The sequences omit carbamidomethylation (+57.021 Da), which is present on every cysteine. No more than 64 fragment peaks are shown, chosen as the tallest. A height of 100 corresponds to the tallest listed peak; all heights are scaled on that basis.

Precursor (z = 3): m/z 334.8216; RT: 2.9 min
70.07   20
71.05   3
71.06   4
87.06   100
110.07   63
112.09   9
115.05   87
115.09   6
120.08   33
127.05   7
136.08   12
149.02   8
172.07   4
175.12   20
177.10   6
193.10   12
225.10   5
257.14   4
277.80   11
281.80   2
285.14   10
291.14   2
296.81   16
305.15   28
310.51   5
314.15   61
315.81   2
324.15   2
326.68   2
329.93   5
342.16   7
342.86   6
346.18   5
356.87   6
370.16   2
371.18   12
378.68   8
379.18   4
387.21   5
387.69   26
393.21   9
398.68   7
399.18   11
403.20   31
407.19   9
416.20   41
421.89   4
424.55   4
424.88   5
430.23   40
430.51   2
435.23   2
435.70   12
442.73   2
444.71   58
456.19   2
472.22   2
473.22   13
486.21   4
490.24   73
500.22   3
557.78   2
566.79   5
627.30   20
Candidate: GGGGFHSGGNR - 99%
Chemical formula: C40H59N17O14 | Theoretical neutral mass: 1001.4427 Da | Mass error: +0.2 ppm | Share of listed intensity explained: 78% | Neutral mass: 1001.443 Da | Residues the ladder does not order: G9-N10
Fragment assignments: y1 +R at 175.12, y3 +GN at 346.18, y4 +G at 403.20, y5 +S at 490.24, y6 +H at 627.30, y6++ at 314.15, y7++ +F at 387.69, y8++ +G at 416.20, y8+++ at 277.80, y9++ +G at 444.71, y9+++ at 296.81, y10++ +G at 473.22, y10+++ at 315.81, b2 +GG at 115.05, b3 +G at 172.07, y5-H2O at 472.22, y6-H2O++ at 305.15, y7-H2O++ at 378.68, y8-H2O++ at 407.19, y9-H2O++ at 435.70, a2 at 87.06, int HS at 225.10, int FH-CO at 257.14, int FH at 285.14, int GFH at 342.16, int GGFH at 399.18, imm. H at 110.07, imm. R-NH3 at 112.09, imm. F at 120.08

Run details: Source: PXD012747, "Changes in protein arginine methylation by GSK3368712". This one is from Homo sapiens. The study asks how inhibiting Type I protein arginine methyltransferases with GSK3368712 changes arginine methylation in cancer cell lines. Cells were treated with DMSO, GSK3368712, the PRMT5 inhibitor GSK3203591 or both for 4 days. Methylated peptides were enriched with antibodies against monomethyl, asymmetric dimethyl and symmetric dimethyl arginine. Enzymatic digestion was performed using trypsin. Frag. method: HCD.